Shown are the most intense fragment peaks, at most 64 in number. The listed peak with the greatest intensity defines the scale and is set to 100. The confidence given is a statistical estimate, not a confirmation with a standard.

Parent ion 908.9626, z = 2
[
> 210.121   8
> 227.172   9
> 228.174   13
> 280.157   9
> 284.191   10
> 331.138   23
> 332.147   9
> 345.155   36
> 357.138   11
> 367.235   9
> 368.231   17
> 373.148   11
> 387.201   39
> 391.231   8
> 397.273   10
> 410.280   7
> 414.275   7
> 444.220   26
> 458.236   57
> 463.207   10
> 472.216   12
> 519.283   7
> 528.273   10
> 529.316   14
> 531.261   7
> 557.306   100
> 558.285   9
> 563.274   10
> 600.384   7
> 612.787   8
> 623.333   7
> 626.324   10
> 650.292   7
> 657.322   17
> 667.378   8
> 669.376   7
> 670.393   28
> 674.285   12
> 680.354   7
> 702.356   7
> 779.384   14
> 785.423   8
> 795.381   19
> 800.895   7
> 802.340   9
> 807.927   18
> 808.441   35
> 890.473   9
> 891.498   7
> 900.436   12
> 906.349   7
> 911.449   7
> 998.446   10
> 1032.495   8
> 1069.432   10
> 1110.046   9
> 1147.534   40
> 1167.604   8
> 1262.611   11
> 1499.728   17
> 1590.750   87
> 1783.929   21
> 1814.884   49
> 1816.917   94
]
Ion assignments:
y(3) +IMK	391.231
y(5) +YL	667.378
y(8) +DYS	1032.495
y(9) +D	1147.534
y(11)^2+ +VI	680.354
y(13) +C[Carbamidomethyl]A	1590.750
b(2) +LI	227.172
b(3) +C[Carbamidomethyl]	387.201
b(4) +A	458.236
b(5) +V	557.306
b(6) +I	670.393
b(7) +D	785.423
b(8) +D	900.436
C[Carbamidomethyl]AV internal	331.138
IC[Carbamidomethyl]A internal	345.155
IC[Carbamidomethyl]AV internal	444.220
ID: LIC[Carbamidomethyl]AVIDDYSYLIMK
ID confidence: near certain, 99%
Error: -2.4 ppm
Cleavages seen: 9 of 14
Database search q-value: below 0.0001
Measured neutral mass: 1815.911 Da
Residues whose order the peaks leave open: Y9-S10, Y11-L12, I13-K15

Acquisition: The enzyme used for digestion was trypsin.